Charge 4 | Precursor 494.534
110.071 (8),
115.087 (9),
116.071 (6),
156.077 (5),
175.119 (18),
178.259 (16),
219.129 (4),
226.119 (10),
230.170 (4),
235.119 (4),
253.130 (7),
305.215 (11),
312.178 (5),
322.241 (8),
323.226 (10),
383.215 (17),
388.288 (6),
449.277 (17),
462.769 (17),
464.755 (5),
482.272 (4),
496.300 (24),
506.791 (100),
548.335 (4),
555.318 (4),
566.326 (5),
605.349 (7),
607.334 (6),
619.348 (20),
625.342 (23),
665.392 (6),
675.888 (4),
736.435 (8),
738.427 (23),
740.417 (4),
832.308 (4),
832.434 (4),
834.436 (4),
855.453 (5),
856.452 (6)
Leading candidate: [TMTpro]-C[Carbamidomethyl]K[TMTpro]DPQLEIAHR
Posterior probability: 0.99
PTMs: a TMTpro tag on the N-terminus, carbamidomethylation on C1 and a TMTpro tag on K2 | Share of listed intensity explained: 66% | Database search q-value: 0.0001 | From protein: SPARC-related modular calcium-binding protein 2 (Smoc2, Q8CD91) | Position in protein: 71-81 | Observed mass: 1974.107 Da
Annotation:
m/z 175.119: y1
m/z 312.178: y2
m/z 383.215: y3
m/z 496.300: y4
m/z 625.342: y5
m/z 738.427: y6
m/z 482.272: y8^2
m/z 449.277: b2^2
m/z 506.791: b3^2
m/z 555.318: b4^2
m/z 619.348: b5^2
m/z 675.888: b6^2
m/z 740.417: b7^2
m/z 607.334: y5-H2O
m/z 226.119: int(PQ)
m/z 548.335: int(K[TMTpro]D)
m/z 110.071: immonium H
m/z 305.215: whole tag

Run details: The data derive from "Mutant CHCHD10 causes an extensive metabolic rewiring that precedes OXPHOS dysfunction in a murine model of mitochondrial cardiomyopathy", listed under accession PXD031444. The sample was prepared from Mus musculus. Sample conditions: material: heart. The proteins were cleaved with trypsin. The instrument was Orbitrap Fusion Lumos, and the fragmentation method was HCD.